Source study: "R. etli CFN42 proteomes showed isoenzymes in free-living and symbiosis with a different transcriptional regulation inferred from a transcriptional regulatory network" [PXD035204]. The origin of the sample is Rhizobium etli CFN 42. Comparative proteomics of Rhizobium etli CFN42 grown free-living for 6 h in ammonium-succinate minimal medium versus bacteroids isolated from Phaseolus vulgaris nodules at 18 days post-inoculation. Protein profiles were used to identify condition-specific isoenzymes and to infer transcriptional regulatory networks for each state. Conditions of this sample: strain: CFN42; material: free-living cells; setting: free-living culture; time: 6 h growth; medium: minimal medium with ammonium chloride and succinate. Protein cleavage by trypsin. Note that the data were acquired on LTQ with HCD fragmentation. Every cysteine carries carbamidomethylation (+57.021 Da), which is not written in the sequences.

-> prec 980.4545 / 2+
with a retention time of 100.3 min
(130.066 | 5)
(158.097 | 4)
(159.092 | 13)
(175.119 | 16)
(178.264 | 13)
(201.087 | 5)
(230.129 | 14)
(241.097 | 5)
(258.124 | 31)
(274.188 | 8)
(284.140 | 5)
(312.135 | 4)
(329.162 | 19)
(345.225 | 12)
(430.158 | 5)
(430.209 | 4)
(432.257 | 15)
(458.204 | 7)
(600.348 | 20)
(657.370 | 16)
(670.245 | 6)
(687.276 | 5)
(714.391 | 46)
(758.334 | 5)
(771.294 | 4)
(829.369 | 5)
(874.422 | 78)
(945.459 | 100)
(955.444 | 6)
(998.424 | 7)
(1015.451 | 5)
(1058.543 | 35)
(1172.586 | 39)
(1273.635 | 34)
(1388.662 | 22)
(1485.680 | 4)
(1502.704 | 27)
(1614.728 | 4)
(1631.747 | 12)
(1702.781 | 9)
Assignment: WAAENDTNLACGGPASAVR 0.99
Mods: only the fixed ones
Chemical formula: C81H126N26O29S
Calculated mass: 1958.8905 Da
Precursor mass error: +2.0 ppm
Cleavages seen: 16 of 18
Species: Rhizobium etli
Precursor neutral mass: 1958.894 Da
Peaks accounted for: y10 945.459 | y9 874.422 | y8 714.391 | y12 1172.586 | y11 1058.543 | y13 1273.635 | b2 258.124 | y15 1502.704 | y14 1388.662 | y6 600.348 | b3 329.162 | y7 657.370 | y1 175.119 | y4 432.257 | a2 230.129 | imm(W) 159.092 | y16 1631.747 | y3 345.225 | y17 1702.781 | y2 274.188 | b9-NH3 998.424 | b4 458.204 | b6-NH3 670.245 | b9 1015.451 | int(AE) 201.087 | int(AEND) 430.158 | b6 687.276 | a4 430.209 | b7-NH3 771.294 | y15-NH3 1485.680 | y16-NH3 1614.728